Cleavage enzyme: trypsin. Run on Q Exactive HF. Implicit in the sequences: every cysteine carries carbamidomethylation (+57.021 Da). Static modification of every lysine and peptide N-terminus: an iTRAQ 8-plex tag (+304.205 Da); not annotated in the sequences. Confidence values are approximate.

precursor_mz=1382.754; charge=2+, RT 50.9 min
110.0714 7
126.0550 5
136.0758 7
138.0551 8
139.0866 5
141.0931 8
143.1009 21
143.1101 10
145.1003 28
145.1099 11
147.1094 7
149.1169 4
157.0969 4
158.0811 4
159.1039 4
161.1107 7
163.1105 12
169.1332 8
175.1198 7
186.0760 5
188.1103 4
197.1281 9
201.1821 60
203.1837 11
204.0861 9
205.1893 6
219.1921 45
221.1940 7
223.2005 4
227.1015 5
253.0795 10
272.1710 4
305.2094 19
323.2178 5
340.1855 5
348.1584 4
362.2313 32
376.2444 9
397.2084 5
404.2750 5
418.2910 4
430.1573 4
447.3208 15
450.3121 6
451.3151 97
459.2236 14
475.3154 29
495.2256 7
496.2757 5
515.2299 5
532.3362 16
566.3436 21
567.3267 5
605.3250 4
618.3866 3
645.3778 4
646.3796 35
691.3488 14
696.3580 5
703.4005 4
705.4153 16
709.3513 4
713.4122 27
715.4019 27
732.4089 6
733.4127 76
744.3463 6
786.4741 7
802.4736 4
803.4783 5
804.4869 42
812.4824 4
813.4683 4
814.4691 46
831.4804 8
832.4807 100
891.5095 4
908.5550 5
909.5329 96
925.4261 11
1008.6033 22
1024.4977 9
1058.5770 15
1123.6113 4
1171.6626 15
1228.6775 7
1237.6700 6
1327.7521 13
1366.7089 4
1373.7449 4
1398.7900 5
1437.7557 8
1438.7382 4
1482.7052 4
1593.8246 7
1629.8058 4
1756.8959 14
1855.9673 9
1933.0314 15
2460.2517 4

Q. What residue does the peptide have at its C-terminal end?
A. K, that is, lysine.

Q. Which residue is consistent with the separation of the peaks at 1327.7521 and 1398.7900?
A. The spacing comes out at 71.0379. That corresponds to alanine (A), residue mass 71.0371.

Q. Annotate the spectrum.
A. 832.48 b6, 451.32 y1, 909.53 y5, 733.41 b5, 814.47 b6-H2O, 804.49 a6, 646.38 b4, 362.23 b1, 475.32 b2, 713.41 y3, 715.40 b5-H2O, 1008.60 y6, 566.34 y2, 305.21 cleaved tag, 532.34 b3, 705.42 a5, 1058.58 b8, 447.32 a2, 1933.03 y15, 1171.66 b9, 1756.90 b15, 459.22 int(PVFD), 1327.75 b11, 1855.97 b16, 197.13 int(VP), 169.13 int(VP-CO), 1437.76 y10, 1228.68 b10, 1593.82 y12, 1237.67 y8, 227.10 int(PE), 340.19 int(PEL), 397.21 int(PELG), 496.28 int(PELGV), 1398.79 b12, 1123.61 y7, 157.10 int(GV), 430.16 int(AEND), 1373.74 parent-H2O^2, 812.48 y4, 1366.71 y9, 891.51 y5-H2O, 618.39 a4

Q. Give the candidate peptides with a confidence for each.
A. GLGNSVPELGVAENDVPVFDK, 99%

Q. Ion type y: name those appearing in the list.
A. y1, y2, y3, y4, y5, y6, y7, y8, y9, y10, y12 and y15.

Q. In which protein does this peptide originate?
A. Isochorismatase domain-containing protein 1 (C7M84_021126, A0A423SAB7), residues 67 to 87.

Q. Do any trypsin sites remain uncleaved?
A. Count: 0.

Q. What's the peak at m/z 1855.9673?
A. m/z 1855.9673 corresponds to b16, i.e. the first 16 residues (GLGNSVPELGVAENDV), charge 1+.